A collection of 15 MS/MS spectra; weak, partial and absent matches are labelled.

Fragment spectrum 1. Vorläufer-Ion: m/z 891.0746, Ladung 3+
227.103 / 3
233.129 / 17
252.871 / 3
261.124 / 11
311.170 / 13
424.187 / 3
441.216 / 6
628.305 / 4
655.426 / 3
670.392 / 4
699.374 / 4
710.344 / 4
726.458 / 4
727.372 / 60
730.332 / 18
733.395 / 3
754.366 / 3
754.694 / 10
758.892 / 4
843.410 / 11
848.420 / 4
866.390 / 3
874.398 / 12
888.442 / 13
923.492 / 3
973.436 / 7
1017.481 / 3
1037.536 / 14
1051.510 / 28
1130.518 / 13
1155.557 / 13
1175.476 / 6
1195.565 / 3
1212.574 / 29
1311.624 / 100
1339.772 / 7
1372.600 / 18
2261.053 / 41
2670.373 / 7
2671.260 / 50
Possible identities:
  [Carbamyl]-RIDEAVPVNMMC[Carbamidomethyl]GPSQLGTMHER: very low
Precursor neutral mass: 2670.202 Da
Peak assignments: 441.216 y3, 730.332 y6, 843.410 y7, 1155.557 y10, 1212.574 y11, 1372.600 y12, 628.305 b5, 727.372 b6, 923.492 b8, 1037.536 b9, 424.187 y3-NH3, 1195.565 y11-NH3, 710.344 b6-NH3, 699.374 a6, 311.170 int. PVN

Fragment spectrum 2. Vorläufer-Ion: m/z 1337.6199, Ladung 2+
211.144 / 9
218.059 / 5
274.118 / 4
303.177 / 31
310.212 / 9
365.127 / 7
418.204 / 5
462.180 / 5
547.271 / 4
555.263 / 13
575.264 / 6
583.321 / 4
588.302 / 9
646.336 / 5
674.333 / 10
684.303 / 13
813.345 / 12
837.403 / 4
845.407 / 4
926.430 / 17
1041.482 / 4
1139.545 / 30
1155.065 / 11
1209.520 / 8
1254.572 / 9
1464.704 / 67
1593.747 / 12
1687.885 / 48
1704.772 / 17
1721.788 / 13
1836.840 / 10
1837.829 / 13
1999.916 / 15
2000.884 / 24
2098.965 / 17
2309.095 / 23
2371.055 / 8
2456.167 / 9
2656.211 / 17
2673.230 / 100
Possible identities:
  GC[Carbamidomethyl]FPIVYDQEPLDNVLEEHDQR via the M+1 peak: very high
Calculated monoisotopic mass: 2672.2177 Da | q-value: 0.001 | Protein: Pyruvate kinase (NEMVEDRAFT_v1g157664, A7RER9) | Precursor neutral mass: 2673.225 Da (M+1 peak)
Peak assignments: 303.177 y2, 418.204 y3, 555.263 y4, 684.303 y5, 813.345 y6, 926.430 y7, 1139.545 y9, 1254.572 y10, 1464.704 y12, 1593.747 y13, 1836.840 y15, 2098.965 y17, 2309.095 y19, 1155.065 y19++, 2456.167 y20, 218.059 b2, 365.127 b3, 462.180 b4, 575.264 b5, 674.333 b6, 837.403 b7, 1209.520 b10, 2371.055 b20, 1704.772 y14-NH3, 1041.482 y17-NH3++, 547.271 a5, 646.336 a6, 2673.230 p, 211.144 int. PI, 310.212 int. PIV, 588.302 int. PIVYD, 1837.829 y15 isotope

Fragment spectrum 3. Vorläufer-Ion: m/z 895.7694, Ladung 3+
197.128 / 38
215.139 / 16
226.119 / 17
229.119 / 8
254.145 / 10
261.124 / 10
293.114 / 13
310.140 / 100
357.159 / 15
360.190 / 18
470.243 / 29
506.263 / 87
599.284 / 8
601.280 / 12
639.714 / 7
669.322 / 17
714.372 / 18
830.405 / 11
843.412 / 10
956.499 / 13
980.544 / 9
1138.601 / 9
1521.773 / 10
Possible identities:
  EIPQMIMLTFDDAINGQVYPVYQ: high
Calculated monoisotopic mass: 2684.2866 Da | Mass error: -0.1 ppm | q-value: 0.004 | Protein: NodB homology domain-containing protein (NEMVEDRAFT_v1g140878, A7T0W4) | Precursor neutral mass: 2684.286 Da | Termini: one end was not made by the enzyme
Peak assignments: 310.140 y2, 506.263 y4, 669.322 y5, 599.284 b5, 843.412 b7, 956.499 b8, 293.114 y2-NH3, 215.139 a2, 197.128 int. PV, 226.119 int. PQ, 261.124 int. YP, 357.159 int. PQM, 360.190 int. VYP, 470.243 int. IPQM, 601.280 int. PQMIM, 714.372 int. PQMIML

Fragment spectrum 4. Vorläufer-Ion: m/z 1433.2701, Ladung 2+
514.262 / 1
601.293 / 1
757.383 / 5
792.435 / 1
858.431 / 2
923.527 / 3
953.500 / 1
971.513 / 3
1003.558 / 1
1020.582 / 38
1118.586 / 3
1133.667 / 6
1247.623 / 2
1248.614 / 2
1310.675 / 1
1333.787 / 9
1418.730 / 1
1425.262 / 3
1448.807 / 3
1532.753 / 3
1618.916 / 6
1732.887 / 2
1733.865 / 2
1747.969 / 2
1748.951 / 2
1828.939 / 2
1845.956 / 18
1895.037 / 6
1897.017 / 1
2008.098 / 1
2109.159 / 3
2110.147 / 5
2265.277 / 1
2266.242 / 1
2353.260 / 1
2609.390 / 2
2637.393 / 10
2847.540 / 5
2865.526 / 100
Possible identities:
  KEANASGVTLFEGLDSILPPSRPSGLPL: high
Calculated monoisotopic mass: 2864.5284 Da | Mass error: -1.0 ppm | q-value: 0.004 | Precursor neutral mass: 2864.526 Da | Termini: one end was not made by the enzyme
Peak assignments: 923.527 y9, 1020.582 y10, 1133.667 y11, 1333.787 y13, 1448.807 y14, 1618.916 y16, 1747.969 y17, 1895.037 y18, 2008.098 y19, 2109.159 y20, 2265.277 y22, 514.262 b5, 601.293 b6, 757.383 b8, 858.431 b9, 971.513 b10, 1118.586 b11, 1247.623 b12, 1532.753 b15, 1732.887 b17, 1845.956 b18, 2637.393 b26, 1003.558 y10-NH3, 953.500 b10-H2O, 1828.939 b18-NH3, 1310.675 b26-NH3++, 2609.390 a26, 2865.526 p, 2110.147 y20 isotope

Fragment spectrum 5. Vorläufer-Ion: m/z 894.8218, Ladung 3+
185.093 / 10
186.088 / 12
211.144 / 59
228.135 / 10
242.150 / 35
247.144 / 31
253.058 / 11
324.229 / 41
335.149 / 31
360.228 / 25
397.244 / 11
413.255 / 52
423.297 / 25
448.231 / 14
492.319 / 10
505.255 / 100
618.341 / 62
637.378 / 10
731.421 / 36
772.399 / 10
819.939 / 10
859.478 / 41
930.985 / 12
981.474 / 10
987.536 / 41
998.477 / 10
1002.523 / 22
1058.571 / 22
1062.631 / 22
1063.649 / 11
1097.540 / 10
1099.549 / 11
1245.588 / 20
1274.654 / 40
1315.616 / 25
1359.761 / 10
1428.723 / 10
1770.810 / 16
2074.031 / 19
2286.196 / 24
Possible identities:
  SVPLIVVDTKQEVSEAQQLIGIC[Carbamidomethyl]R: high
Calculated monoisotopic mass: 2681.4422 Da | Mass error: +0.5 ppm | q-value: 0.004 | Protein: Coatomer subunit alpha (NEMVEDRAFT_v1g187173, A7S9A4) | Precursor neutral mass: 2681.444 Da | Termini: one end was not made by the enzyme
Peak assignments: 335.149 y2, 448.231 y3, 505.255 y4, 618.341 y5, 731.421 y6, 859.478 y7, 987.536 y8, 1058.571 y9, 1274.654 y11, 2074.031 y18, 2286.196 y20, 397.244 b4, 492.319 b5-H2O, 211.144 int. PL, 242.150 int. QL, 324.229 int. PLI, 423.297 int. VPLI

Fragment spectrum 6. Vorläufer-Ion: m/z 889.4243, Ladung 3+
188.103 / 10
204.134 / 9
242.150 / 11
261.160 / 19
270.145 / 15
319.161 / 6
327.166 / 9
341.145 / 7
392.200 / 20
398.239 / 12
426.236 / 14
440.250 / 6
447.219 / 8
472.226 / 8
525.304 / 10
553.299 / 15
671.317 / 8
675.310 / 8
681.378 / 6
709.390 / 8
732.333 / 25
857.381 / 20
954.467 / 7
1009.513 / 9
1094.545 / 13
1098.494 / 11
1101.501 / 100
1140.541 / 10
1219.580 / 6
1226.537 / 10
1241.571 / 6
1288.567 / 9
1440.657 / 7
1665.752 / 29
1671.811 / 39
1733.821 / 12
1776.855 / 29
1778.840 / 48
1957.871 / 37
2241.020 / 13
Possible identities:
  GVP[Oxidation]GVP[Oxidation]GIP[Oxidation]GLAGMQGEP[Oxidation]GAQGPMGADGK: very low
  GVP[Oxidation]GVP[Oxidation]GIPGLAGM[Oxidation]QGEP[Oxidation]GAQGPMGADGK: very low
These differ only in where the modification sits.
Precursor neutral mass: 2665.251 Da
Peak assignments (top candidate): 204.134 y2, 319.161 y3, 447.219 y5, 675.310 y7, 732.333 y8, 1101.501 y12, 1957.871 y21, 2241.020 y24, 270.145 b3, 327.166 b4, 426.236 b5, 709.390 b8, 242.150 a3, 398.239 a5, 553.299 int. P[Oxidation]GVP[Oxidation]GI

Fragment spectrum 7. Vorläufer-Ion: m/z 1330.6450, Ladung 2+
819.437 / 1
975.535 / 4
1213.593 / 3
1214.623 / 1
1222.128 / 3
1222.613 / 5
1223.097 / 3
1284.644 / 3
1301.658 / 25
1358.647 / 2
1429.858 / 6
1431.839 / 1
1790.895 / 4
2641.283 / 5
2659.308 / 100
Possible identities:
  TDAN[Deamidated]AAALVTSDIDPNDRPFLTGER: low
  TDANAAALVTSDIDPNDRPFLTGER via the M+1 peak: very low
A deamidated peptide is hard to tell from a heavier isotope of the unmodified one.
Precursor neutral mass: 2659.275 Da
Peak assignments (top candidate): 819.437 y7, 975.535 y8, 1301.658 y11, 1222.613 y23++, 1284.644 y11-NH3, 1213.593 y23-H2O++

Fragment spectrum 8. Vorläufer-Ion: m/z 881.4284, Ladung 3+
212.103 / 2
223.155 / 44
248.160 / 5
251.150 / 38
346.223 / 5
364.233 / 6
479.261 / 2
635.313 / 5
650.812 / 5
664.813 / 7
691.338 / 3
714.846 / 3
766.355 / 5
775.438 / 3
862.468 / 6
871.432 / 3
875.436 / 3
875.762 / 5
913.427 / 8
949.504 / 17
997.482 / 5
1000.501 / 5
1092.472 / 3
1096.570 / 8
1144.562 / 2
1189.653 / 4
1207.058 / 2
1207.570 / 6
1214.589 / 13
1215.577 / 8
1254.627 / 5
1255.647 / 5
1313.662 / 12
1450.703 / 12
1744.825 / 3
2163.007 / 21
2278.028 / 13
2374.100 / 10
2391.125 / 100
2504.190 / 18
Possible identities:
  HIIDSMNVSGHHVSTLFMC[Carbamidomethyl]GGLTK via the M+1 peak: very high
Calculated monoisotopic mass: 2640.2611 Da | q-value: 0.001 | Protein: FGGY carbohydrate kinase domain-containing protein (NEMVEDRAFT_v1g199753, A7RNK8) | Precursor neutral mass: 2641.263 Da (M+1 peak)
Peak assignments: 248.160 y2, 635.313 y6, 766.355 y7, 913.427 y8, 1214.589 y11, 1313.662 y12, 1450.703 y13, 2163.007 y20, 2278.028 y21, 2391.125 y22, 2504.190 y23, 251.150 b2, 364.233 b3, 479.261 b4, 997.482 b9, 664.813 b12++, 2374.100 y22-NH3, 346.223 b3-H2O, 223.155 a2

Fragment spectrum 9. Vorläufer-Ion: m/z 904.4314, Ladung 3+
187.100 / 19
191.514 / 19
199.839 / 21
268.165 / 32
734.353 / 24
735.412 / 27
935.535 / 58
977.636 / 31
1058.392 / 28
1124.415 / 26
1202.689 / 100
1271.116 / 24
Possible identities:
  MYVDMMTDAMFTAPAVLSASAFLAR via the M+1 peak: low
Precursor neutral mass: 2710.272 Da (M+1 peak)
Peak assignments: 735.412 y7, 935.535 y9, 1202.689 y12, 1058.392 b9, 268.165 int. PAV

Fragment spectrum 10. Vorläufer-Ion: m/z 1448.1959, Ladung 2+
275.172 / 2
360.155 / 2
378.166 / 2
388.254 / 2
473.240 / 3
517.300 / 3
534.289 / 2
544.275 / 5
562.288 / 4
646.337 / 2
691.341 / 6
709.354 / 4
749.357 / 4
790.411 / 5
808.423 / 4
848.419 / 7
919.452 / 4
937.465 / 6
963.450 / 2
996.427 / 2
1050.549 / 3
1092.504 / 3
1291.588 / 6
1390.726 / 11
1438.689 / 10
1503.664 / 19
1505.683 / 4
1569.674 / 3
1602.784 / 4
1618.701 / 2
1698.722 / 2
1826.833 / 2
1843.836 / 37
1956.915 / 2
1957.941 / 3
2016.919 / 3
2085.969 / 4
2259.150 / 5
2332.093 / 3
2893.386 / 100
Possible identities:
  EFTLAFVELPKDPDQAEDAMEELQK via the M+2 peak: very high
Calculated monoisotopic mass: 2892.3739 Da | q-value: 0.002 | Protein: Staphylococcal nuclease domain-containing protein 1 (NEMVEDRAFT_v1g183195, A7RXU0) | Precursor neutral mass: 2894.377 Da (M+2 peak)
Peak assignments: 275.172 y2, 388.254 y3, 517.300 y4, 646.337 y5, 848.419 y7, 963.450 y8, 1092.504 y9, 1291.588 y11, 1503.664 y13, 1618.701 y14, 1843.836 y16, 1956.915 y17, 2085.969 y18, 2332.093 y20, 378.166 b3, 562.288 b5, 709.354 b6, 808.423 b7, 937.465 b8, 1050.549 b9, 1390.726 b12, 1602.784 b14, 1826.833 y16-NH3, 360.155 b3-H2O, 473.240 b4-H2O, 544.275 b5-H2O, 691.341 b6-H2O, 790.411 b7-H2O, 919.452 b8-H2O, 534.289 a5, 1438.689 p-NH3++, 2893.386 p

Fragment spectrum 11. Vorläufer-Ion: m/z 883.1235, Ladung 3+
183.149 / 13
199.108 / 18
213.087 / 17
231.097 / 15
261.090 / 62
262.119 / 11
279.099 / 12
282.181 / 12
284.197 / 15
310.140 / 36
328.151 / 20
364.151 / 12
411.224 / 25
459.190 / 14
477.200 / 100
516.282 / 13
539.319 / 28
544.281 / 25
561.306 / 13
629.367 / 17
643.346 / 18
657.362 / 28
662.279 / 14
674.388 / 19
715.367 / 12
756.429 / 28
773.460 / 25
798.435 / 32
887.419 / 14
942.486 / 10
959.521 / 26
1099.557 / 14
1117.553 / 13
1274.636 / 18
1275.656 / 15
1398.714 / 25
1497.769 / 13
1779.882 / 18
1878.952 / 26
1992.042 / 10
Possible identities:
  LGLYNLVGEISDVGTTKPIAEPTEM: high
Calculated monoisotopic mass: 2646.3462 Da | Mass error: +0.9 ppm | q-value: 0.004 | Protein: Amidohydrolase 3 domain-containing protein (NEMVEDRAFT_v1g237634, A7T0L2) | Precursor neutral mass: 2646.349 Da | Termini: one end was not made by the enzyme
Peak assignments: 279.099 y2, 477.200 y4, 887.419 y8, 1274.636 y12, 284.197 b3, 561.306 b5, 674.388 b6, 773.460 b7, 959.521 b9, 261.090 y2-H2O, 459.190 y4-H2O, 544.281 b5-NH3, 657.362 b6-NH3, 756.429 b7-NH3, 942.486 b9-NH3, 199.108 int. PT, 213.087 int. TE-H2O, 231.097 int. TE, 282.181 int. PIA, 310.140 int. EPT-H2O, 328.151 int. EPT, 411.224 int. PIAE

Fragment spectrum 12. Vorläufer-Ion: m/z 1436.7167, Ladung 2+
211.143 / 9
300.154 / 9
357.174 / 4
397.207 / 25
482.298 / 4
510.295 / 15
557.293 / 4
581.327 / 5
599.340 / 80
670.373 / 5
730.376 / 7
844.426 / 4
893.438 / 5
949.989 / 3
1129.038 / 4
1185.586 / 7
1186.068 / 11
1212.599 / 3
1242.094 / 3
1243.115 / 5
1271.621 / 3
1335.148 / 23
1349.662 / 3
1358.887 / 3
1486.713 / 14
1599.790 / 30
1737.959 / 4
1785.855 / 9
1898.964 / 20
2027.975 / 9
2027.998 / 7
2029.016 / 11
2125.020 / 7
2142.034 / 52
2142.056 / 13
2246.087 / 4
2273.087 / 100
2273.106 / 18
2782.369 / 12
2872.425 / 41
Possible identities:
  VALSGELYTFMHHLWLENMPIGELA via the M+1 peak: very high
Calculated monoisotopic mass: 2870.4135 Da | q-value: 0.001 | Protein: Nicotinate phosphoribosyltransferase (NEMVEDRAFT_v1g89511, A7RQ43) | Precursor neutral mass: 2871.419 Da (M+1 peak)
Peak assignments: 599.340 y6, 730.376 y7, 844.426 y8, 557.293 b6, 670.373 b7, 1212.599 b11, 1349.662 b12, 1486.713 b13, 1599.790 b14, 1785.855 b15, 893.438 b15++, 1898.964 b16, 949.989 b16++, 2027.998 b17, 2142.056 b18, 2273.087 b19, 1185.586 b20++, 1242.094 b21++, 1335.148 b23++, 2782.369 b24, 581.327 y6-H2O, 2125.020 b18-NH3, 211.143 int. PI, 300.154 int. GEL, 357.174 int. LEN, 397.207 int. PIGE, 510.295 int. PIGEL, 2029.016 b17 isotope

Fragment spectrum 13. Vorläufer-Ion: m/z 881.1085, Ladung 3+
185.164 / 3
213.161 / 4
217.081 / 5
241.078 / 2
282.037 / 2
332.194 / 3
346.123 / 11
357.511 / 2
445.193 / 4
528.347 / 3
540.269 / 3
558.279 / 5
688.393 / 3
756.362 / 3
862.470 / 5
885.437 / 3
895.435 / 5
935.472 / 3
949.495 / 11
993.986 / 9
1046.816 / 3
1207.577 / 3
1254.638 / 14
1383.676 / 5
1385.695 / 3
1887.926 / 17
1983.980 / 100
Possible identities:
  LVSEEVPPPAAGTAHDISLSSSYNAK via the M+1 peak: low
Precursor neutral mass: 2640.304 Da (M+1 peak)
Peak assignments: 332.194 y3, 756.362 y7, 895.435 y18++, 1983.980 y20, 213.161 b2, 558.279 b5, 540.269 b5-H2O, 185.164 a2, 217.081 int. SE, 346.123 int. SEE, 445.193 int. VSEE

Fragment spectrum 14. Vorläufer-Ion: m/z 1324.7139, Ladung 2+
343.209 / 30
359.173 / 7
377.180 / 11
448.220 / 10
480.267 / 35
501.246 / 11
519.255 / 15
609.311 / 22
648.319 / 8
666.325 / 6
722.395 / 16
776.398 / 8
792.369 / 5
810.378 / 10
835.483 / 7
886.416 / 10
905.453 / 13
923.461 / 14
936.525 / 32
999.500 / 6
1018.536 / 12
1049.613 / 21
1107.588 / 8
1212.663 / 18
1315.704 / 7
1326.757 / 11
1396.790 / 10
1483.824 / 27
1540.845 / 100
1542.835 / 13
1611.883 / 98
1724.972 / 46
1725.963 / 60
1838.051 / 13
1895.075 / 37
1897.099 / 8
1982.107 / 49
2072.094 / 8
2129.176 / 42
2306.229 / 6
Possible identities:
  FTQAAFSGILAGSALYITLIEHPAR via the M+1 peak: very high
Calculated monoisotopic mass: 2646.4170 Da | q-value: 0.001 | Precursor neutral mass: 2647.413 Da (M+1 peak)
Peak assignments: 343.209 y3, 480.267 y4, 609.311 y5, 722.395 y6, 835.483 y7, 936.525 y8, 1049.613 y9, 1212.663 y10, 1396.790 y12, 1483.824 y13, 1540.845 y14, 1611.883 y15, 1724.972 y16, 1838.051 y17, 1895.075 y18, 1982.107 y19, 2129.176 y20, 377.180 b3, 448.220 b4, 519.255 b5, 666.325 b6, 810.378 b8, 923.461 b9, 1107.588 b11, 359.173 b3-H2O, 501.246 b5-H2O, 648.319 b6-H2O, 792.369 b8-H2O, 905.453 b9-H2O, 1018.536 b10-H2O, 1315.704 p-NH3++, 1725.963 y16 isotope

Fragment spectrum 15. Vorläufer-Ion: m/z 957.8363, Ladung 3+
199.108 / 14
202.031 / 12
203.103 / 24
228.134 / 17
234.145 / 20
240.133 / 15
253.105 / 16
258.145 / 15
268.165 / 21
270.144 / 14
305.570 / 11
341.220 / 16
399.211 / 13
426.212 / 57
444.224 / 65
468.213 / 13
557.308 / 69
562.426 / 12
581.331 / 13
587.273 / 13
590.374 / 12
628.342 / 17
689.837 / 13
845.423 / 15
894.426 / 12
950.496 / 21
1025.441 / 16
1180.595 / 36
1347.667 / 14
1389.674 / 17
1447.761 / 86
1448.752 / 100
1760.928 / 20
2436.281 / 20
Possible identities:
  [Carbamyl]-LTWLADTPTAPTIPAVMVNFDNLISK: low
Precursor neutral mass: 2870.487 Da
Peak assignments: 234.145 y2, 950.496 y8, 1180.595 y10, 1447.761 y13, 258.145 b2, 444.224 b3, 557.308 b4, 628.342 b5, 240.133 b2-H2O, 426.212 b3-H2O, 199.108 int. TP, 228.134 int. NL, 268.165 int. PAV, 270.144 int. PTA, 341.220 int. NLI, 581.331 int. PTAPTI

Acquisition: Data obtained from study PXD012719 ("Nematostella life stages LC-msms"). Sample origin: Nematostella vectensis. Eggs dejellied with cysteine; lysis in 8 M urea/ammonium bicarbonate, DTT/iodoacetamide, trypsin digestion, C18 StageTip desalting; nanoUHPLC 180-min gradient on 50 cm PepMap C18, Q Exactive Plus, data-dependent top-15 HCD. Digestion of the proteins employed trypsin. The software merged each recognised isotope cluster into one peak at charge 1.